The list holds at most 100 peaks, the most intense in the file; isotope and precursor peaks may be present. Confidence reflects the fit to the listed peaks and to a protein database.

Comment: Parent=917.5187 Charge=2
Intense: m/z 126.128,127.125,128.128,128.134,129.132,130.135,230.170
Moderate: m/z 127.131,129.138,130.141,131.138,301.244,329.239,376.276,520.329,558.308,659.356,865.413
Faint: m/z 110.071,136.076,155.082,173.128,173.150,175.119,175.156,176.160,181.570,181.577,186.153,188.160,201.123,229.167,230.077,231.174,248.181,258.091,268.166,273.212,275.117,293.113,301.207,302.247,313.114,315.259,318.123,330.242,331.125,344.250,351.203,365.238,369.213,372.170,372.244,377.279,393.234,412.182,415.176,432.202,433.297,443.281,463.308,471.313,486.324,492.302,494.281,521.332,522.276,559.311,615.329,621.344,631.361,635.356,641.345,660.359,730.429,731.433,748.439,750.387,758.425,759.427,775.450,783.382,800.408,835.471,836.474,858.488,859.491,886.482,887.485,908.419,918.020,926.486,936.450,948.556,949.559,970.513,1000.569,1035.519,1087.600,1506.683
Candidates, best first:
  [TMT6plex]-VNDTVQISLDSGK[TMT6plex] [very high, 99%]
PTMs: a TMT 6/10/11-plex tag on the N-terminus and a TMT 6/10/11-plex tag on K13 | Chemical formula: C73[13C]8H138N18[15N]2O27 | Theoretical neutral mass: 1833.0249 Da | Mass error: -1.1 ppm | Matched intensity: 78% | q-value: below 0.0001 | Protein match: 40S ribosomal protein S4 (Rps4l, Q3V1Z5) | Location: 156-168 | Precursor neutral mass: 1833.023 Da | Order not fixed by the main ion series: none
Ion assignments: whole tag at 230.170 | reporter at 127.125 | reporter at 126.128 | reporter at 130.135 | reporter at 128.134 | reporter at 129.132 | reporter at 128.128 | reporter at 129.138 | reporter at 127.131 | reporter at 131.138 | reporter at 130.141 | b3 at 558.308 | a1 at 301.244 | b1 at 329.239 | y3 at 520.329 | y1 at 376.276 | b4 at 659.356 | b3 isotope at 559.311 | b6 at 886.482 | b6 isotope at 887.485 | whole tag isotope at 231.174 | b5 at 758.425 | b4 isotope at 660.359 | y3 isotope at 521.332 | y6 at 835.471 | b5 isotope at 759.427 | b2 at 443.281 | y2 at 433.297 | y4 at 635.356 | y5-H2O at 730.429 | y6 isotope at 836.474 | y5-H2O isotope at 731.433 | a4 at 631.361 | y5 at 748.439 | internal NDT-H2O at 313.114 | y1 isotope at 377.279 | a6 isotope at 859.491 | b1 isotope at 330.242 | a6 at 858.488 | a1 isotope at 302.247 | y7 at 948.556 | internal NDT at 331.125 | b4-H2O at 641.345
Probable second peptide in the scan: [TMT6plex]-VYEEDAVPGLTPC[Carbamidomethyl]R (2+, m/z 917.96): y1 at 175.119 | y3 at 432.202 | b2 at 492.302 | b3 at 621.344 | b4 at 750.387 | y7 at 800.408 | b5 at 865.413 | b6 at 936.450 | y9 at 970.513 | b7 at 1035.519 | y13 at 1506.683

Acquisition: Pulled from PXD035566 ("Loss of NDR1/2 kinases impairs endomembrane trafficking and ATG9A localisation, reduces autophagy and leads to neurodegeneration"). The material is from Mus musculus. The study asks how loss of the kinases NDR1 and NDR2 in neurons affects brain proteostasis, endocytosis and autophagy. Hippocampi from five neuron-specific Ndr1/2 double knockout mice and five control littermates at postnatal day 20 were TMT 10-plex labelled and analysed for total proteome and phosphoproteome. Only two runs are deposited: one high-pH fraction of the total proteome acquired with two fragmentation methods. The sample: strain: C57BL/6J background; material: hippocampus; time: postnatal day 20; extract: total proteome (phospho-enrichment flow-through), high-pH reversed-phase fraction; tmt mix: 5 control and 5 Ndr1/2 double knockout hippocampi; fraction: high-pH fraction 4. The digesting enzyme was trypsin. MS/MS on Orbitrap Eclipse, fragmentation by HCD.